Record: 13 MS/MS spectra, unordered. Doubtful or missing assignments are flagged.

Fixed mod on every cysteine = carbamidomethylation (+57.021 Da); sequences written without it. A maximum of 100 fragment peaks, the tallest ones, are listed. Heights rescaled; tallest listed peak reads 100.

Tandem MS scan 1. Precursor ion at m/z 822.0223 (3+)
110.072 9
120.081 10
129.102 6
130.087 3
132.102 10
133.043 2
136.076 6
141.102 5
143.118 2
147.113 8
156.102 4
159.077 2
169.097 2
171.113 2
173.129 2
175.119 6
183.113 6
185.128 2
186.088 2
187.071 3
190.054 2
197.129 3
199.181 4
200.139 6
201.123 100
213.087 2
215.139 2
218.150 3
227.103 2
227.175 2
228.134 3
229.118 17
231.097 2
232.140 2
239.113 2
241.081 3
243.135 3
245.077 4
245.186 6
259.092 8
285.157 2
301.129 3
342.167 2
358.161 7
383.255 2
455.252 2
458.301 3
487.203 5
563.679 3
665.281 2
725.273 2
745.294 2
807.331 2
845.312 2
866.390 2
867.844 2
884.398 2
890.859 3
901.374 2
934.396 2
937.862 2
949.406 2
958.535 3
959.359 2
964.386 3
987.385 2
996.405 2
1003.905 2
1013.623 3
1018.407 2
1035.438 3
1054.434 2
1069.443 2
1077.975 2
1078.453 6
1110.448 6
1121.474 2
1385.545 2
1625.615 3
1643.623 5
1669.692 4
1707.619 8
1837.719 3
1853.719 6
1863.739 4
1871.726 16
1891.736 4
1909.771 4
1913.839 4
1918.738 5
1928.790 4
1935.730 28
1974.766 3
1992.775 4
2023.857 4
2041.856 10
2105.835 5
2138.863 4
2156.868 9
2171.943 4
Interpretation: DIEEFYHTSISEM[Oxidation]PSDVANLI, carrying a calcium ion in place of two protons (+37.947 Da) at an undetermined site
Match confidence: 0.90
Not ruled out: none close
Assigned peaks:
110.072 immonium H
120.081 immonium F
132.102 y1
136.076 immonium Y
143.118 int(VA-CO)
171.113 int(VA)
186.088 int(AN)
200.139 int(NL-CO)
201.123 a2
215.139 int(IE-CO)
227.175 y2-H2O
228.134 int(NL)
229.118 b2
231.097 int(EE-CO)
239.113 int(HT)
241.081 int(EE-H2O)
243.135 int(IE)
245.186 y2
259.092 int(EE)
285.157 int(VAN)
301.129 int(YH)
358.161 b3
487.203 b4
745.294 b12^2
934.396 b7
959.359 b16-H2O^2
1035.438 b8
1110.448 b19^2
1871.726 b16-CH4SO
1935.730 b16
2105.835 b18
2171.943 y19-CH4SO

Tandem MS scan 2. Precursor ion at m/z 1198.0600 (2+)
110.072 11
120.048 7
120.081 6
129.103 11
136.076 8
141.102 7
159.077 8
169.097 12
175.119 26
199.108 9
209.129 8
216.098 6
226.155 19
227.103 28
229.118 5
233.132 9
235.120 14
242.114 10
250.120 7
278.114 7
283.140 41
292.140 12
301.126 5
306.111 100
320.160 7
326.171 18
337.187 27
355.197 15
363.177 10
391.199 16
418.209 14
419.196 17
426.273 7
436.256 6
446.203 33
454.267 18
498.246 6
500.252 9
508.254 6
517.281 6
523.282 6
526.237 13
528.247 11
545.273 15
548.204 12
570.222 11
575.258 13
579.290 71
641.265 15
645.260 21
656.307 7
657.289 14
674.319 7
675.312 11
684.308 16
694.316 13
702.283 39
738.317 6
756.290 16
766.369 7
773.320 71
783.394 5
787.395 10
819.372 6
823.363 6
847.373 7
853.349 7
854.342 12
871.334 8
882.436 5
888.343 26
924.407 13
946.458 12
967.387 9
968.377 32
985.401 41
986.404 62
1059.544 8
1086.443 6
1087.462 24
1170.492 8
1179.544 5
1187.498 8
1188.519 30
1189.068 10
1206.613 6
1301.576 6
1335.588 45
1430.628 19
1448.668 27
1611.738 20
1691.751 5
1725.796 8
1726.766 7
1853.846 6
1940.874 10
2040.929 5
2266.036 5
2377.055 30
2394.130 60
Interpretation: KPEVSQNYLFTYTEDAGFER selected as M+1
Match confidence: 0.90
Not ruled out: none close
Modifications: none | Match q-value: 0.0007
Assigned peaks:
120.081 immonium F
136.076 immonium Y
175.119 y1
209.129 b2-NH3
226.155 b2
326.171 int(PEV)
337.187 b3-H2O
355.197 b3
391.199 int(NYL)
426.273 a4
436.256 b4-H2O
454.267 b4
508.254 y4
523.282 b5-H2O
579.290 y5
694.316 y6
766.369 b7-NH3
783.394 b7
823.363 y7
924.407 y8
946.458 b8
1059.544 b9
1087.462 y9
1170.492 y10-H2O
1188.519 y10
1189.068 precursor-NH3^2
1206.613 b10
1335.588 y11
1448.668 y12
1611.738 y13
1725.796 y14
1853.846 y15
1940.874 y16
2266.036 y19
2394.130 precursor

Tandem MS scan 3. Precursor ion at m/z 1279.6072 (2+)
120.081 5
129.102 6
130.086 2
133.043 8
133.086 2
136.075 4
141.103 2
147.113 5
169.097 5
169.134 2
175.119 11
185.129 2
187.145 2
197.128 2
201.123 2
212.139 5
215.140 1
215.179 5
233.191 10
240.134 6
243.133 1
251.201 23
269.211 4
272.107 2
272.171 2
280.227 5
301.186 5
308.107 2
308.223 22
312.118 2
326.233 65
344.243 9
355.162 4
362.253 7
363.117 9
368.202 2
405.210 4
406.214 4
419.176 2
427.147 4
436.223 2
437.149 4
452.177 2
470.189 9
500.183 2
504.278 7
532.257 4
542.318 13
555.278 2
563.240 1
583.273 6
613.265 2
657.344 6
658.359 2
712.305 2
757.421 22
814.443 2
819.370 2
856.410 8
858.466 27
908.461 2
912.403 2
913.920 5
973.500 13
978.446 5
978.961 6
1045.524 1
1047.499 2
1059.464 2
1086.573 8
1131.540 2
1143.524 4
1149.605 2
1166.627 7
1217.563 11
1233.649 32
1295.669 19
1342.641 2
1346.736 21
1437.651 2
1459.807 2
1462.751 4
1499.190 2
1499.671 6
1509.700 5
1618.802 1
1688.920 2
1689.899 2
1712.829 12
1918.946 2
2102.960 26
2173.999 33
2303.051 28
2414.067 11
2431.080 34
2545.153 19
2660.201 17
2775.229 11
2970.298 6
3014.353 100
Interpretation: AMCFENDTQIIFLDTPGVVTER selected as M+2
Match confidence: 0.55
Not ruled out: AMCFEN[Deamidated]DTQIIFLDTPGVVTER selected as M+1 [0.40]
Assigned peaks (best match):
120.081 immonium F
133.043 immonium C(cam)
175.119 y1
363.117 b3
405.210 y3
504.278 y4
757.421 y7
858.466 y8
973.500 y9
1086.573 y10
1233.649 y11
1346.736 y12
1459.807 y13
1688.920 y15

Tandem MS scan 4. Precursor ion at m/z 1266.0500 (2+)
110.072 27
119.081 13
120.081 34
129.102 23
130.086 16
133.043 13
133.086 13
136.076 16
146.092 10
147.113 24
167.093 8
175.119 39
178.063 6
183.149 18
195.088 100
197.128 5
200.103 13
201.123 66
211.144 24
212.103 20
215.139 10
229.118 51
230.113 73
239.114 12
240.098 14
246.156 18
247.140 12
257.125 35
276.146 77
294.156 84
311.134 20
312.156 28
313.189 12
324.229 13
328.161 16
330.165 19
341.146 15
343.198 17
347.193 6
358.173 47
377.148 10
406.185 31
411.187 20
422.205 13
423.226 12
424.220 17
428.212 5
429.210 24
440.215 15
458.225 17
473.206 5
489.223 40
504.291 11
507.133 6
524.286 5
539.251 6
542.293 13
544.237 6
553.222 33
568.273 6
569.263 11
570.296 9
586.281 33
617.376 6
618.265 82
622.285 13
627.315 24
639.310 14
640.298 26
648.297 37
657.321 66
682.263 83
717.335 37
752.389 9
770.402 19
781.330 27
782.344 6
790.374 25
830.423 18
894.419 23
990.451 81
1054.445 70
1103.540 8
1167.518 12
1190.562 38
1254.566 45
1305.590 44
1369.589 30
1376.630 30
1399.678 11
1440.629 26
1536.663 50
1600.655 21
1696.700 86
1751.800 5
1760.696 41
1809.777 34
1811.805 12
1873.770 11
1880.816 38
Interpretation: DITQQALCCADSICLVEM[Oxidation]CAR selected as M+1
Match confidence: 0.99
Not ruled out: none close
Modifications: oxidation on M18 | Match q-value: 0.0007
Assigned peaks:
133.043 immonium C(cam)
175.119 y1
201.123 a2
229.118 b2
246.156 y2
312.156 b3-H2O
313.189 int(QAL)
328.161 int(QQA)
330.165 b3
343.198 int(ITQ)
358.173 int(TQQ)
406.185 y3
429.210 int(TQQA)
440.215 b4-H2O
458.225 b4
489.223 y4-CH4SO
507.133 int(CCAD)
553.222 y4
568.273 b5-H2O
569.263 b5-NH3
586.281 b5
618.265 y5-CH4SO
639.310 b6-H2O
640.298 b6-NH3
657.321 b6
682.263 y5
717.335 y6-CH4SO
752.389 b7-H2O
770.402 b7
781.330 y6
830.423 y7-CH4SO
894.419 y7
990.451 y8-CH4SO
1054.445 y8
1167.518 y9
1190.562 y10-CH4SO
1254.566 y10
1305.590 y11-CH4SO
1369.589 y11
1376.630 y12-CH4SO
1440.629 y12
1536.663 y13-CH4SO
1600.655 y13
1760.696 y14
1809.777 y15-CH4SO
1873.770 y15
1880.816 y16-CH4SO

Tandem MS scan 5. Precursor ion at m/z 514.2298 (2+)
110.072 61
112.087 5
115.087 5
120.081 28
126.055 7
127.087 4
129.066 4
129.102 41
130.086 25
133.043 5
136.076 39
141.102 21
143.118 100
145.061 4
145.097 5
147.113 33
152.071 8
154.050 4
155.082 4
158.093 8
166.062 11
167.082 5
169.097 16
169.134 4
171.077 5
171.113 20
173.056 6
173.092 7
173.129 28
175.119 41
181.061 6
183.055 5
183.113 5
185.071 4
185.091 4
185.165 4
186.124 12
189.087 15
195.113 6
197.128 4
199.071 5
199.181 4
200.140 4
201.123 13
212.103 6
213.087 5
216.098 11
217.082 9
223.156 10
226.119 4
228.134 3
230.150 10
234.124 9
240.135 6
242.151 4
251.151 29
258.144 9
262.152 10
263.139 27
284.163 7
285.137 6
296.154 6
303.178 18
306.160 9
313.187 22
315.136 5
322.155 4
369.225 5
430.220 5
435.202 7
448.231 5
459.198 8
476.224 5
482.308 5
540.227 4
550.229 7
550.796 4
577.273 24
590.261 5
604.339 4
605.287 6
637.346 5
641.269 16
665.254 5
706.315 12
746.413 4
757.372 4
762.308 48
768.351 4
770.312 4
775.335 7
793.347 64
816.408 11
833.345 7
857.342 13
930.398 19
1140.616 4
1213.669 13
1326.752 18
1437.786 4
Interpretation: PPAPDDEMR
Match confidence: 0.90
Not ruled out: none close
Modifications: none | Precursor mass error: +1.0 ppm | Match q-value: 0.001 | Termini: one end was not made by the enzyme
Assigned peaks:
112.087 immonium R-NH3
158.093 y1-NH3
175.119 y1
195.113 b2
306.160 y2
435.202 y3
550.229 y4
665.254 y5
762.308 y6
833.345 y7
930.398 y8

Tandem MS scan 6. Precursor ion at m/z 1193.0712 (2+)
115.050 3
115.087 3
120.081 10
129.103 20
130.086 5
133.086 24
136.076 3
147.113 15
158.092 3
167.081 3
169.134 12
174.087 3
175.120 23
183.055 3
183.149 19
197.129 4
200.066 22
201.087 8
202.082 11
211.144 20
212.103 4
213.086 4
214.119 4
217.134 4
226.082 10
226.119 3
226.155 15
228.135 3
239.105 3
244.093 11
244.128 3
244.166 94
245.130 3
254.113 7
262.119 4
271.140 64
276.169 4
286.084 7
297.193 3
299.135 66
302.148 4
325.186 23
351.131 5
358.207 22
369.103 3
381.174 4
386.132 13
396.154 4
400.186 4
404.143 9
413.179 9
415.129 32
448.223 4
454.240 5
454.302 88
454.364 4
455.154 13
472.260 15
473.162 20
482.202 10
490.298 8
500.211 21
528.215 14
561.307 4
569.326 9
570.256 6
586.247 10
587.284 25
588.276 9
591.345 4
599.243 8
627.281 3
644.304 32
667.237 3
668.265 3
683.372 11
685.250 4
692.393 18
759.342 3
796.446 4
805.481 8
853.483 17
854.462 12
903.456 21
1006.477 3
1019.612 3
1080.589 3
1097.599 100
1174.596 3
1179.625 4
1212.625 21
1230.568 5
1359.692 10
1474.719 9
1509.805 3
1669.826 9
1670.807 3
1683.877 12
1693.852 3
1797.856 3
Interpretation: [Formyl]-GNVNSSDPLNFDPFGLNDPLPK
Match confidence: 0.90
Not ruled out: none close
Modifications: formylation on the N-terminus | Precursor mass error: -0.3 ppm | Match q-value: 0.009
Assigned peaks:
120.081 immonium F
129.103 y1-H2O
130.086 y1-NH3
147.113 y1
174.087 int(NS-CO)
183.149 int(PL-CO)
200.066 b2
202.082 int(NS)
211.144 int(PL)
213.086 int(DP)
214.119 int(NV)
217.134 int(PF-CO)
226.155 y2-H2O
228.135 int(LN)
244.166 y2
245.130 int(PF)
262.119 int(NF)
271.140 a3
299.135 b3
302.148 int(PFG)
325.186 int(PLN)
396.154 b4-NH3
404.143 int(NSSD)
413.179 b4
454.302 y4
482.202 b5-H2O
500.211 b5
569.326 y5
587.284 int(PLNFD)
644.304 int(PFGLND)
683.372 y6
853.483 y8
1097.599 y10
1212.625 y11
1359.692 y12
1683.877 y15

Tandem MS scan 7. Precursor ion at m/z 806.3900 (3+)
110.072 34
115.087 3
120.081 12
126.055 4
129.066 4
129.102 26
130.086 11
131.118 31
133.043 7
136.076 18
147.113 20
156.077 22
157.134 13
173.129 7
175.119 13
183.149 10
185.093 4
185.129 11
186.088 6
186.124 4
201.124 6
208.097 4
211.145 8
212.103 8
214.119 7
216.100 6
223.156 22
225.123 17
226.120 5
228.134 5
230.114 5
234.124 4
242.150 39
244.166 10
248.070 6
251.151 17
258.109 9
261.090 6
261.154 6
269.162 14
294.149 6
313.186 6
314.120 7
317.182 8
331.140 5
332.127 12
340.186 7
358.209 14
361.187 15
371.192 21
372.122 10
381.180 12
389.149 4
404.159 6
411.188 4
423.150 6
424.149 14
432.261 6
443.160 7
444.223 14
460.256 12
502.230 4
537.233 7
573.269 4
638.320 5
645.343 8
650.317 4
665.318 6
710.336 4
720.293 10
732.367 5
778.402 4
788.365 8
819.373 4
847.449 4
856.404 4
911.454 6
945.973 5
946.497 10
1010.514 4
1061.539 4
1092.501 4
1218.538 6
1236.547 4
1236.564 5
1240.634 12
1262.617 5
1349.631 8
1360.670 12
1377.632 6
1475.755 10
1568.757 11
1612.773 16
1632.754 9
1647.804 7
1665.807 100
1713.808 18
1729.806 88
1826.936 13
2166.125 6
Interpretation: LQEMALPPSEGHDVTTASGISM[Oxidation]K selected as M+2
Match confidence: 0.99
Not ruled out: none close
Modifications: oxidation on M22 | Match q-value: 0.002
Assigned peaks:
110.072 immonium H
129.102 y1-H2O
130.086 y1-NH3
147.113 y1
216.100 int(ASG)
225.123 b2-NH3
242.150 b2
294.149 y2
314.120 int(EMA-H2O)
317.182 y3-CH4SO
332.127 int(EMA)
371.192 b3
381.180 y3
389.149 int(QEM)
411.188 int(PPSE)
502.230 b4
573.269 b5
638.320 y6
847.449 y9-CH4SO
856.404 y17-H2O^2
911.454 y9
1010.514 y10
1568.757 y16-CH4SO
1632.754 y16
1665.807 y17-CH4SO
1729.806 y17

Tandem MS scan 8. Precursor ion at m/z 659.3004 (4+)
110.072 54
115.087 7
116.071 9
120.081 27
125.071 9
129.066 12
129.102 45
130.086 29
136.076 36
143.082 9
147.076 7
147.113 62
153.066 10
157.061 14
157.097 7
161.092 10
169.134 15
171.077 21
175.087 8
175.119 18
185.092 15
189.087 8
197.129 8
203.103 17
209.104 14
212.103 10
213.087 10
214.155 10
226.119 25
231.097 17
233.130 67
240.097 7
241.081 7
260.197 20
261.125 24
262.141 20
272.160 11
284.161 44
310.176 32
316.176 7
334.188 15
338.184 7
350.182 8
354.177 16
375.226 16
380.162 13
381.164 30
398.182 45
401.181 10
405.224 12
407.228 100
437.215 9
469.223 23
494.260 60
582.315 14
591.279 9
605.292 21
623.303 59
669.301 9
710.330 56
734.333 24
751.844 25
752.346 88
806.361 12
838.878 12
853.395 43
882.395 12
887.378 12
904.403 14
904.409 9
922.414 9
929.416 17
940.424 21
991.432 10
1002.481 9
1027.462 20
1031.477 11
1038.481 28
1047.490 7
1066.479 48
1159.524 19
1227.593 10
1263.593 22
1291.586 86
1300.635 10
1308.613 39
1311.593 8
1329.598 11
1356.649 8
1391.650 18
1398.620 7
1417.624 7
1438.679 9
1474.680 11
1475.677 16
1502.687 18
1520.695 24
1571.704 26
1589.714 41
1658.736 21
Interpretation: M[Oxidation]IHAIEW[Dioxidation]HPQQTSSSTEESPYK
Match confidence: 0.85
Not ruled out: another sequence or form [0.15]
Modifications: oxidation on M1 and dioxidation on W7 | Precursor mass error: +0.8 ppm | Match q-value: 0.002
Assigned peaks:
110.072 immonium H
129.102 y1-H2O
130.086 y1-NH3
136.076 immonium Y
147.076 y2-NH3^2
147.113 y1
157.097 int(SP-CO)
161.092 int(TS-CO)
171.077 int(TS-H2O)
185.092 int(SP)
189.087 int(TS)
197.129 b2-CH4SO
203.103 int(TE-CO)
209.104 int(HA)
213.087 int(TE-H2O)
226.119 int(PQ)
231.097 int(TE)
233.130 a2
261.125 b2
310.176 y2
334.188 b3-CH4SO
354.177 int(PQQ)
398.182 b3
405.224 b4-CH4SO
407.228 y3
469.223 b4
494.260 y4
605.292 y5-H2O
623.303 y5
710.330 b11^2
734.333 y6-H2O
751.844 b12-H2O^2
752.346 y6
838.878 b14-H2O^2
853.395 y7
882.395 b15-H2O^2
922.414 y8-H2O
929.416 b7
940.424 y8
1002.481 b8-CH4SO
1027.462 y9
1038.481 a8
1066.479 b8
1227.593 b10-CH4SO
1263.593 a10
1291.586 b10
1502.687 b12-H2O
1520.695 b12
1589.714 b13-H2O

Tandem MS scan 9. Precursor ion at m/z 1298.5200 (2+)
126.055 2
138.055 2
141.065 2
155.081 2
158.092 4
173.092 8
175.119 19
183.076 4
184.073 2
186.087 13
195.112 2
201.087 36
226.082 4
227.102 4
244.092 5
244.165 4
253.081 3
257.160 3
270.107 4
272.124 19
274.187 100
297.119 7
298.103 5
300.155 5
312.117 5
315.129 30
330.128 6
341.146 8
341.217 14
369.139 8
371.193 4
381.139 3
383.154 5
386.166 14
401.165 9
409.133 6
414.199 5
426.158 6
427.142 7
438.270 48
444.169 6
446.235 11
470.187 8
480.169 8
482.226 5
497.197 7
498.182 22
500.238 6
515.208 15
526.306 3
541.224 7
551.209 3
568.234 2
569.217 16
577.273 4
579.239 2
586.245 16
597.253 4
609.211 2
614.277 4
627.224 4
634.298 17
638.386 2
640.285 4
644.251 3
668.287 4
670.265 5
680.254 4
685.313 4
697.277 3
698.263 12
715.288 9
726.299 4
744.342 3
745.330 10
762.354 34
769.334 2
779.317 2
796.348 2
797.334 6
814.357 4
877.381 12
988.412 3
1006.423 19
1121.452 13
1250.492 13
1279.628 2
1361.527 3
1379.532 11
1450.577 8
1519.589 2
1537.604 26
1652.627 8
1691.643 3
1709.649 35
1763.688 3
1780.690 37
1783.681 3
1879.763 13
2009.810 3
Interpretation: AEAENAEVAGDSAEEDEDQGMGDVR selected as M+2
Match confidence: 0.90
Not ruled out: none close
Modifications: none | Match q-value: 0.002
Assigned peaks:
158.092 y1-NH3
173.092 a2
175.119 y1
183.076 b2-H2O
186.087 int(NA)
201.087 b2
226.082 int(EN-H2O)
244.092 int(EN)
257.160 y2-NH3
272.124 b3
274.187 y2
297.119 int(AEN-H2O)
300.155 int(AEV)
312.117 int(EAE-H2O)
315.129 int(AEN)
330.128 int(EAE)
371.193 int(AEVA)
383.154 b4-H2O
386.166 int(AENA)
401.165 b4
414.199 int(NAEV)
444.169 int(EAEN)
446.235 y4
497.197 b5-H2O
498.182 b5-NH3
515.208 b5
568.234 b6-H2O
569.217 b6-NH3
577.273 y5
586.245 b6
634.298 y6
697.277 b7-H2O
698.263 b7-NH3
715.288 b7
744.342 y7-H2O
745.330 y7-NH3
762.354 y7
796.348 b8-H2O
797.334 b8-NH3
814.357 b8
877.381 y8
988.412 y9-H2O
1006.423 y9
1121.452 y10
1250.492 y11
1361.527 y12-H2O
1379.532 y12
1450.577 y13
1519.589 y14-H2O
1537.604 y14
1652.627 y15
1691.643 y16-H2O
1709.649 y16
1780.690 y17
1879.763 y18

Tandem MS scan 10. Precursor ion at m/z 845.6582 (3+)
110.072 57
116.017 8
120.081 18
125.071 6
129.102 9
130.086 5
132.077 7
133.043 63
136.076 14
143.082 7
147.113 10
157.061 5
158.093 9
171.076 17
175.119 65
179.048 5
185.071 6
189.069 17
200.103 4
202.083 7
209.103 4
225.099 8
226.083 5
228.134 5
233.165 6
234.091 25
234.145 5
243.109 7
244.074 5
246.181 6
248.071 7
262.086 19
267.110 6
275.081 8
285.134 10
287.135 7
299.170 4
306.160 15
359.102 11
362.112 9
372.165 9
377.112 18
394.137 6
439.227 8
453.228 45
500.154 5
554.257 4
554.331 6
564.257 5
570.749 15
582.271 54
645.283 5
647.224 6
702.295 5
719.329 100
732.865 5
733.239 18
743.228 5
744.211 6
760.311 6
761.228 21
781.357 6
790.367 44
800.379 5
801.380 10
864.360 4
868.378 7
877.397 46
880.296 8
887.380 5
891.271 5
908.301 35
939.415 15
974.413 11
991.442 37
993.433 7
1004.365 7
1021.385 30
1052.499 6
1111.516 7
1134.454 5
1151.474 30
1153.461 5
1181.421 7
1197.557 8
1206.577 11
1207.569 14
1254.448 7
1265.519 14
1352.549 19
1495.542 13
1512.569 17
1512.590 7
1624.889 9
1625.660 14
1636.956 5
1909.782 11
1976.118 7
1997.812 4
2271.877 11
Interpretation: CTDCSHFLCSNCNSAHEFMR selected as M+2
Match confidence: 0.99
Not ruled out: none close
Modifications: only the fixed ones | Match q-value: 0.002
Assigned peaks:
110.072 immonium H
120.081 immonium F
133.043 a1
158.093 y1-NH3
175.119 y1
202.083 int(SN)
209.103 int(AH)
225.099 int(SH)
234.091 a2
244.074 b2-H2O
248.071 int(CS)
262.086 b2
267.110 int(HE)
275.081 int(NC)
285.134 int(HF)
306.160 y2
359.102 b3-H2O
362.112 int(CSN)
372.165 int(SHF)
377.112 b3
453.228 y3
500.154 int(DCSH)
564.257 y4-H2O
582.271 y4
719.329 y5
733.239 a6
743.228 b6-H2O
761.228 b6
790.367 y6
877.397 y7
908.301 b7
974.413 y8-NH3
991.442 y8
1021.385 b8
1134.454 y9-NH3
1151.474 y9
1181.421 b9
1265.519 y10
1352.549 y11
1495.542 y12-NH3
1512.569 y12
1625.660 y13
1909.782 y15
2271.877 y18

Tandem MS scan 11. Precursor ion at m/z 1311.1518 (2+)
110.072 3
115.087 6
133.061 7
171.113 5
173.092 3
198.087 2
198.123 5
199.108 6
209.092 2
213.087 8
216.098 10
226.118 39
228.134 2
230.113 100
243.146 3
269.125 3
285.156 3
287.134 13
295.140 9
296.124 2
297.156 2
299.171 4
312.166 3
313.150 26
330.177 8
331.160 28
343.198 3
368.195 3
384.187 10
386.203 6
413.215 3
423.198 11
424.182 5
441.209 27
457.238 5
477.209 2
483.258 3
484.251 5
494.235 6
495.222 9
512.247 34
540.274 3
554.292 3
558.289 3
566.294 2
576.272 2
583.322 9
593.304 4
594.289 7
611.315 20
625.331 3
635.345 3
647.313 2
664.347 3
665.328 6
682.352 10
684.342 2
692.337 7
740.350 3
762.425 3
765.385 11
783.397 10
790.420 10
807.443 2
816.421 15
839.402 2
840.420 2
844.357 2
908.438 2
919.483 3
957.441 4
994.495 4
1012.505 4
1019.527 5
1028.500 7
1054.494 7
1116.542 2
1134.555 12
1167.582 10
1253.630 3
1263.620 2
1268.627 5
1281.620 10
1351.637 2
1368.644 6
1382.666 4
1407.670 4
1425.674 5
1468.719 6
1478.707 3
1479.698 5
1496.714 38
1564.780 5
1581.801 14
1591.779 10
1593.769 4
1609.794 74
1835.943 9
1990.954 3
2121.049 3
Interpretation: GGLNTPLHQTDFSGALPQSQAVATPN
Match confidence: 0.98
Not ruled out: none close
Modifications: none | Precursor mass error: +0.3 ppm | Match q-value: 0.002 | Termini: one end was not made by the enzyme
Assigned peaks:
110.072 immonium H
133.061 y1
171.113 int(GL)
173.092 int(AT)
198.087 int(NT-H2O)
198.123 int(PQ-CO)
199.108 int(TP)
213.087 y2-NH3
216.098 int(NT)
226.118 int(PQ)
228.134 b3
230.113 y2
269.125 int(SQA-H2O)
285.156 int(GLN)
287.134 int(SQA)
299.171 int(QAV)
313.150 y3-H2O
331.160 y3
343.198 int(AVAT)
384.187 y4-H2O
386.203 int(GLNT)
441.209 int(PQSQ)
483.258 y5-H2O
512.247 int(PQSQA)
540.274 b6
554.292 y6-H2O
611.315 int(PQSQAV)
635.345 b7-H2O
682.352 y7-H2O
692.337 int(PLHQTD)
740.350 b15-NH3^2
762.425 a8
790.420 b8
994.495 y10-H2O
1012.505 y10
1019.527 b10
1116.542 b11-H2O
1134.555 b11
1253.630 a12
1263.620 b12-H2O
1281.620 b12
1351.637 b13-NH3
1368.644 b13
1407.670 b14-H2O
1425.674 b14
1468.719 a15
1478.707 b15-H2O
1479.698 b15-NH3
1496.714 b15
1581.801 a16
1591.779 b16-H2O
1609.794 b16
2121.049 b21

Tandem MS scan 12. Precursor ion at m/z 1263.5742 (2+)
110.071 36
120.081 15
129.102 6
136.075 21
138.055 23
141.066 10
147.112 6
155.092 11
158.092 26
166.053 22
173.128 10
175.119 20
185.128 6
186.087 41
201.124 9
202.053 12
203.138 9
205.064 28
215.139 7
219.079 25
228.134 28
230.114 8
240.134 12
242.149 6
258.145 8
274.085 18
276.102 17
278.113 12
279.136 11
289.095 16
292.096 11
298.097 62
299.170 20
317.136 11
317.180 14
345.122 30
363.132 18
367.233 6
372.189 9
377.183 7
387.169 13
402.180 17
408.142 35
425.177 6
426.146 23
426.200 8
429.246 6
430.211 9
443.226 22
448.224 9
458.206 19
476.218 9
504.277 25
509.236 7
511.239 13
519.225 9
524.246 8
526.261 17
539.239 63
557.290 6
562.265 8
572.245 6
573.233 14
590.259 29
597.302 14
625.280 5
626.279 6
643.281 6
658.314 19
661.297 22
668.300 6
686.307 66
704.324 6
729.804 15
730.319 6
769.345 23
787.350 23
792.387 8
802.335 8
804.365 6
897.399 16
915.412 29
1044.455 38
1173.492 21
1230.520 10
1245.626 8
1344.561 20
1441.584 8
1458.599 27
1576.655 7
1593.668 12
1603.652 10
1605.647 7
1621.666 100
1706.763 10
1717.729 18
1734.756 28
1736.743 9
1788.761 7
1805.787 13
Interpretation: HCQLFTQEEGNNYIAM[Oxidation]GSINAL
Match confidence: 0.99
Not ruled out: none close
Modifications: oxidation on M16 | Precursor mass error: +0.9 ppm | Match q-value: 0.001 | Termini: one end was not made by the enzyme
Assigned peaks:
110.071 immonium H
120.081 immonium F
136.075 immonium Y
158.092 int(NA-CO)
173.128 int(SI-CO)
185.128 y2-H2O
186.087 int(NA)
201.124 int(SI)
203.138 y2
205.064 int(M[Oxidation]G)
219.079 int(AM[Oxidation])
228.134 int(IN)
230.114 int(TQ)
240.134 int(GSI-H2O)
242.149 int(QL)
258.145 int(GSI)
274.085 int(M[Oxidation]GS-H2O)
276.102 int(AM[Oxidation]G)
278.113 int(NY)
289.095 int(CQ)
292.096 int(M[Oxidation]GS)
298.097 b2
299.170 y3-H2O
317.180 y3
363.132 int(AM[Oxidation]GS)
372.189 int(GSIN)
377.183 int(FTQ)
402.180 int(CQL)
408.142 b3-H2O
511.239 a4
539.239 b4
557.290 y6-NH3
658.314 a5
668.300 b5-H2O
686.307 b5
704.324 y7-NH3
729.804 b12^2
769.345 b6-H2O
787.350 b6
792.387 y8
802.335 b13-H2O^2
897.399 b7-H2O
915.412 b7
1044.455 b8
1173.492 b9
1230.520 b10
1344.561 b11
1441.584 b12-NH3
1458.599 b12
1593.668 a13
1603.652 b13-H2O
1621.666 b13
1706.763 a14
1717.729 b14-NH3
1734.756 b14
1788.761 b15-NH3
1805.787 b15

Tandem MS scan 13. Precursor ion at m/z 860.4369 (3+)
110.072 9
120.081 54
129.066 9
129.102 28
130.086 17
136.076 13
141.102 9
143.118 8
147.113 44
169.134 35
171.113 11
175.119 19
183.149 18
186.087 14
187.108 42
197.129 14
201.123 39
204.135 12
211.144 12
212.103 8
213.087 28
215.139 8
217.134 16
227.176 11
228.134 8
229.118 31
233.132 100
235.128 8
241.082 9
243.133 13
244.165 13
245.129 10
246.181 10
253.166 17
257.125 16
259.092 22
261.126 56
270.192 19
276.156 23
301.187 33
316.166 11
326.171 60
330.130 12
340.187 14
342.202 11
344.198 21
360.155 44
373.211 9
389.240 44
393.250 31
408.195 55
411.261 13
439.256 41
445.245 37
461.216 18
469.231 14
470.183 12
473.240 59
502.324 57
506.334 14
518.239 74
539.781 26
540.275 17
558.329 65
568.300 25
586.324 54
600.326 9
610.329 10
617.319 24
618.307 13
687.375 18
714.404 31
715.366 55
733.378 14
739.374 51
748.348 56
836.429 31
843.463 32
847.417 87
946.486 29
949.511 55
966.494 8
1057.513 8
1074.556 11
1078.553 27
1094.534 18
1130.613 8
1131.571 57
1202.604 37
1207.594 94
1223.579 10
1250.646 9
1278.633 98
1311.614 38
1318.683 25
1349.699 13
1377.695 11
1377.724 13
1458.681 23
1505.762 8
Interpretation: LRPNEEPIEEAVAGQVVMVGCGPK
Match confidence: 0.99
Not ruled out: none close
Modifications: only the fixed ones | Precursor mass error: +0.2 ppm | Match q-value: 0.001 | Termini: one end was not made by the enzyme
Assigned peaks:
129.102 y1-H2O
130.086 y1-NH3
147.113 y1
175.119 b3-H2O^2
228.134 int(VAG)
244.165 y2
253.166 b2-NH3
257.125 int(AGQ)
270.192 b2
301.187 y3
330.130 int(EEA)
340.187 int(EPI)
461.216 y4
469.231 int(EEPI)
518.239 y5
539.781 b9^2
610.329 b5
739.374 b6
748.348 y7
836.429 b7
847.417 y8
946.486 y9
949.511 b8
1057.513 y10-NH3
1078.553 b9
1131.571 y11
1202.604 y12
1207.594 b10
1250.646 a11
1278.633 b11
1349.699 a12
1377.695 b12
1505.762 b14

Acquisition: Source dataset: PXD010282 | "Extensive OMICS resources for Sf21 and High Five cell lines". Species listed for the study: Spodoptera frugiperda and Trichoplusia ni. The digestion used trypsin. These are deconvoluted peaks, so an ion of higher charge, the precursor included, can appear at its 1+ m/z.